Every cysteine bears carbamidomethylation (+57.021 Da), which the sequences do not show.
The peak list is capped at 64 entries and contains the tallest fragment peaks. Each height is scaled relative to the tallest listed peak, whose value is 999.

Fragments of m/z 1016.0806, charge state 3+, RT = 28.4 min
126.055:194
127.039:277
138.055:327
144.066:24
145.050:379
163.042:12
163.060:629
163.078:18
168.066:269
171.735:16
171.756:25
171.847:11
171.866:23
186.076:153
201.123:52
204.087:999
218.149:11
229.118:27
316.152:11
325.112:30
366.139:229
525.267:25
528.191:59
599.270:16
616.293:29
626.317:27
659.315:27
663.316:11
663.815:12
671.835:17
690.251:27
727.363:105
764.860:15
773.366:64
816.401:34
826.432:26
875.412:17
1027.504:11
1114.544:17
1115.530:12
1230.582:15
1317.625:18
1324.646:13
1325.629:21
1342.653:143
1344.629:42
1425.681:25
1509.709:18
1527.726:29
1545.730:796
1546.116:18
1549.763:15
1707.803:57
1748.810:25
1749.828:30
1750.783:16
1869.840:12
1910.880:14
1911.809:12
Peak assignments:
HexNAc fragment oxonium 138.055
HexNAc fragment oxonium 144.066
HexNAc-2H2O oxonium 168.066
HexNAc-H2O oxonium 186.076
a2+ 201.123
HexNAc oxonium 204.087
y2+ 218.149
b2+ 229.118
b3+ 316.152
HexHexNAc oxonium 366.139
y5+ 525.267
Hex2HexNAc oxonium 528.191
b6-NH3+ 599.270
b6+ 616.293
y6+ 626.317
Y0++ 671.835
y7+ 727.363
Y1++ 773.366
y8+ 826.432
b9+ 875.412
y10+ 1027.504
y11+ 1114.544
Y0+ 1342.653
Y1+ 1545.730
Y2+ 1748.810
Y2+ 13C 1749.828
Y3+ 1910.880
Candidates, best first:
1. DLSSN[+1702.5813]VTTGSYAK with an M+1 precursor (probable)
Calculated mass: 3044.2226 Da
Bonds covered: 8 of 12
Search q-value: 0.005
From protein: glucan 1,4-alpha-glucosidase (AO090003000321, Q2ULP9)
Species: Aspergillus oryzae
Neutral mass: 3045.220 Da (M+1 peak)
Order not fixed by the main ion series: D1-L2, S4-N5, S10-Y11, A12-K13

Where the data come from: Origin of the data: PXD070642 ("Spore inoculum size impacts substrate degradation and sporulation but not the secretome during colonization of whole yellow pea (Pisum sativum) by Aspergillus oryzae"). Organisms in this study: Lathyrus oleraceus and Aspergillus oryzae RIB40. Conditions of this sample: material: aqueous extract of colonized pea; time: 7 days; medium: whole yellow pea (solid-state fermentation). The proteins had been digested by trypsin. The instrument used was Orbitrap Exploris 480.